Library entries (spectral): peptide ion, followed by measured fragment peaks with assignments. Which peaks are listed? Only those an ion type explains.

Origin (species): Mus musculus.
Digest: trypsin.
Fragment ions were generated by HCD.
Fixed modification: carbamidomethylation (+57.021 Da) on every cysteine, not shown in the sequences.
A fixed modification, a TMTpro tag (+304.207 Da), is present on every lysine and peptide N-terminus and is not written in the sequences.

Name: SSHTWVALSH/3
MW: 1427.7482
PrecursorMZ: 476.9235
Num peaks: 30
156.077 100 y1
159.092 19 W immonium
225.098 22 y2-H2O
243.109 40 y2
260.140 8 internal TW-CO
286.155 4 internal WV
288.135 8 internal TW
299.668 4 b3-H2O++
308.673 23 b3++
350.191 15 b4-H2O++
356.193 8 y3
359.196 31 b4++
392.247 8 b1
427.230 16 y4
443.231 15 b5-H2O++
452.237 14 b5++
461.269 8 b2-H2O
470.921 26 precursor-H2O+++
479.279 31 b2
492.766 12 b6-H2O++
501.771 12 b6++
526.299 17 y5
528.284 17 b7-H2O++
537.289 14 b7++
588.343 7 a3
616.338 13 b3
699.376 4 b4-H2O
712.378 11 y6
717.386 10 b4
813.426 6 y7
Match probability: 99%

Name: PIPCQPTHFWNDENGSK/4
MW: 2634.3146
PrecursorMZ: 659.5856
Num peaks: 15
305.214 15 cleaved tag
386.149 7 internal PCQ
451.320 100 y1
487.357 14 a2
515.352 62 b2
538.352 16 y2
595.373 20 y3
618.330 5 b8++
691.865 6 b9++
692.390 5 y4-NH3
709.416 10 y4
772.433 4 b4
899.440 12 b12++
900.499 6 b5
963.961 9 b13++
Match probability: 99%